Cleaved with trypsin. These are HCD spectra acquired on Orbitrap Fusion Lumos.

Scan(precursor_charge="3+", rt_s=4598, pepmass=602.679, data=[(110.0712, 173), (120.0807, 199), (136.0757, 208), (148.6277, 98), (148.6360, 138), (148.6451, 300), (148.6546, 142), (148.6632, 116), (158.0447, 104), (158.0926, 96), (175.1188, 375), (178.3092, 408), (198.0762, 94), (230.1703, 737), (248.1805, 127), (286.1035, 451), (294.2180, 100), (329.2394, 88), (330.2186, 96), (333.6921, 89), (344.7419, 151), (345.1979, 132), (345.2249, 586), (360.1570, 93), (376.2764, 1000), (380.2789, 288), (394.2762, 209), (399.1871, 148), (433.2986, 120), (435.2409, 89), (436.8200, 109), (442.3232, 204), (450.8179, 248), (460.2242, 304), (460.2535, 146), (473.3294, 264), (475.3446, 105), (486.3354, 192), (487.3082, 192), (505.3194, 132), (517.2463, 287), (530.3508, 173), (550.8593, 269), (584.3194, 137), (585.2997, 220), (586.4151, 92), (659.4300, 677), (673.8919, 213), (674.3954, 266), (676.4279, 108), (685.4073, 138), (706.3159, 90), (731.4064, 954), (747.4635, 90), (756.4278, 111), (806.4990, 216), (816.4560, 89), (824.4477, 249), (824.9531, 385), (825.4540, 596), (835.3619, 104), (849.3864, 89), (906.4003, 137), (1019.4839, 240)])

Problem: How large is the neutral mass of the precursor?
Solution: 1805.015 Da, obtained as 3 × (m/z − 1.00728).

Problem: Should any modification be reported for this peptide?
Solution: Yep: a TMT 6/10/11-plex tag on the N-terminus and a TMT 6/10/11-plex tag on K1.

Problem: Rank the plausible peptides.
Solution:
- (tmt)-K(tmt)TVLAEMDDLGR (firm)

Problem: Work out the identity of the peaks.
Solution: 158.0926 y1-17, 175.1188 y1, 230.1703 tag ion, 294.2180 b1^2+, 344.7419 b2^2+, 345.2249 y3, 394.2762 b3^2+, 450.8179 b4^2+, 460.2535 y4, 486.3354 b5^2+, 550.8593 b6^2+, 673.8919 b8^2+, 674.3954 b8^2+ iso1, 706.3159 y6, 731.4064 b9^2+, 816.4560 b11^2+, 835.3619 y7, 906.4003 y8, 1019.4839 y9

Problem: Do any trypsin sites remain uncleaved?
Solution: 1 altogether: after K1.

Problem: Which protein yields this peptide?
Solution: Long chain acyl-CoA synthetase 7, peroxisomal (LACS7, Q8LKS5), residues 626 to 637 (shared; other genes: 3).

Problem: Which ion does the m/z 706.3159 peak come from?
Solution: The signal at m/z 706.3159 is annotated y6: the last 6 residues (MDDLGR), charge 1+.

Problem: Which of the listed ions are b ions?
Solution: b1, b2, b3, b4, b5, b6, b8, b9 and b11.